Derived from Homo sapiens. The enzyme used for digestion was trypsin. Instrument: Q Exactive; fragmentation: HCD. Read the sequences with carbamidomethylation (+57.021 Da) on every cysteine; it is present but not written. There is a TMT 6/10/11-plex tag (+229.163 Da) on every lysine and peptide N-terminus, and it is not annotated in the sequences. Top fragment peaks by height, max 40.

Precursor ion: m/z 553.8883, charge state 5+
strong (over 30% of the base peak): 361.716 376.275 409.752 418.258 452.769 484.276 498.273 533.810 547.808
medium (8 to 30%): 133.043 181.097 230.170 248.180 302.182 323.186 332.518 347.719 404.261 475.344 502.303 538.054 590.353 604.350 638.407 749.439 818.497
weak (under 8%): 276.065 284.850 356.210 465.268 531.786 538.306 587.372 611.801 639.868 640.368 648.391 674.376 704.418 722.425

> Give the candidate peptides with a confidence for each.
* RQAHLCVLASNCDEPM(ox)YVK | 90%

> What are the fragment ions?
498.273 = b6^2, 376.275 = y1, 547.808 = b7^2, 361.716 = b4^2, 418.258 = b5^2, 818.497 = y5-CH4SO, 638.407 = y3, 604.350 = b8^2, 230.170 = intact tag, 475.344 = y2, 133.043 = Imm-C(cam), 332.518 = b6^3, 704.418 = b4-H2O, 640.368 = b9^2 M+1, 276.065 = int CD, 639.868 = b9^2, 722.425 = b4, 674.376 = b10-H2O^2

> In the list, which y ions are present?
y1, y2 and y3.

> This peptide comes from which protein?
Small ribosomal subunit protein eS12 (RPS12, P25398), residues 45 to 63.

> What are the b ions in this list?
b4, b5, b6, b7, b8 and b9.